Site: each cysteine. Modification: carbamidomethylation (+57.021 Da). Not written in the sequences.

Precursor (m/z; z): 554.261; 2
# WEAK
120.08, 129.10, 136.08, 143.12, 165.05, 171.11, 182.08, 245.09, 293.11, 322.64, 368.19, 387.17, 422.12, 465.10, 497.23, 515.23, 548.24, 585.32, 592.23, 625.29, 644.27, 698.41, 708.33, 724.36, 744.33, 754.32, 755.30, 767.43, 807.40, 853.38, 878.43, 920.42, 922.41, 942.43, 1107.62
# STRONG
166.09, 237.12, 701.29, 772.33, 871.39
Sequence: M(ox)PAAQEGAVAF
Probability: 0.98
Formula: C48H74N12O16S; Matched intensity: 79%; Bond coverage: 8 of 10; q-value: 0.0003; Protein match: Tapasin (TAPBP, O15533)
Peak assignments: 772.33 -> b8, 701.29 -> b7, 166.09 -> y1, 871.39 -> b9, 237.12 -> y2, 120.08 -> imm(F), 807.40 -> b9-64, 708.33 -> b8-64, 515.23 -> b5, 644.27 -> b6, 744.33 -> a8, 755.30 -> b8-17, 942.43 -> b10, 853.38 -> b9-18, 368.19 -> internal PAAQ, 387.17 -> b4, 245.09 -> b2, 143.12 -> internal AV-28, 171.11 -> internal AV, 878.43 -> b10-64, 754.32 -> b8-18, 497.23 -> internal PAAQE

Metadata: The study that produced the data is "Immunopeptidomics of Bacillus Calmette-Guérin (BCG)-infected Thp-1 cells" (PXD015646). Recorded for this sample: organism: Homo sapiens infected with Mycobacterium bovis BCG; strain: THP-1; material: macrophage-like cells (PMA-differentiated); treatment: infection with BCG-GFP; extract: HLA class I-bound peptides (W6/32 immunoprecipitation); fraction: pooled odd HPLC fractions. Digestion: none; peptides measured without protease treatment. Mass spectrometer used: Orbitrap Fusion Lumos.